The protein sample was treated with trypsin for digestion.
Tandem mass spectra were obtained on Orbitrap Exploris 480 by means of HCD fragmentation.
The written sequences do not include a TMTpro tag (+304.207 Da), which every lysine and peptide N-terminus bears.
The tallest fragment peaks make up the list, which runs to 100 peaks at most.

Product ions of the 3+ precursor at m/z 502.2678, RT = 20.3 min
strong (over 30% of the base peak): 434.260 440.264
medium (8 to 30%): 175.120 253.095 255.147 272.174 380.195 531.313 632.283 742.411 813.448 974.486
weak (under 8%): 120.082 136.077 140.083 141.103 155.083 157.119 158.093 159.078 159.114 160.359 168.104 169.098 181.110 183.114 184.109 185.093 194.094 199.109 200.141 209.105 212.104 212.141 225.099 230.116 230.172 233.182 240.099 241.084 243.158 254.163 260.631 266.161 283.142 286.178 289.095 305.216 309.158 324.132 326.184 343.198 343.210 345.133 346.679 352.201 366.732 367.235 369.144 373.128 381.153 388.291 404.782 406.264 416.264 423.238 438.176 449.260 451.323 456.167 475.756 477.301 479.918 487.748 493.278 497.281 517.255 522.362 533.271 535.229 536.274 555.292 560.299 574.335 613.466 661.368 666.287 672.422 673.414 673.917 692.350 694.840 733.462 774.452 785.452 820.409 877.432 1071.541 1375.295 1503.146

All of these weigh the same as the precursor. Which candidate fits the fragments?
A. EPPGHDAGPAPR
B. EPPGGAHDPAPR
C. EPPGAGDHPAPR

Choice B (EPPGGAHDPAPR). Compare the matched b and y ions: 14 for A, 19 for B and 16 for C.

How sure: 99%
What each peak is:
ion	m/z
internal PA-CO	141.103
internal PG	155.083
y1-NH3	158.093
internal PA	169.098
y1	175.120
internal AH-CO	181.110
internal AH	209.105
internal PGG	212.104
internal HD-CO	225.099
internal HD	253.095
y2-H2O	254.163
y2-NH3	255.147
y2	272.174
internal PGGA	283.142
cleaved tag	305.216
internal PPGG	309.158
internal AHD	324.132
y3-NH3	326.184
y3	343.210
y6 2+	346.679
internal PPGGA	380.195
internal GAHD	381.153
a1	406.264
y4-NH3	423.238
b1	434.260
y4	440.264
b7 2+	475.756
y10 2+	487.748
internal PPGGAH	517.255
b2	531.313
b8 2+	533.271
internal PGGAHD	535.229
y11 2+	536.274
y5	555.292
y6	692.350
b5	742.411
a6	785.452
b6	813.448
y8	820.409
y9	877.432
y10	974.486
y11	1071.541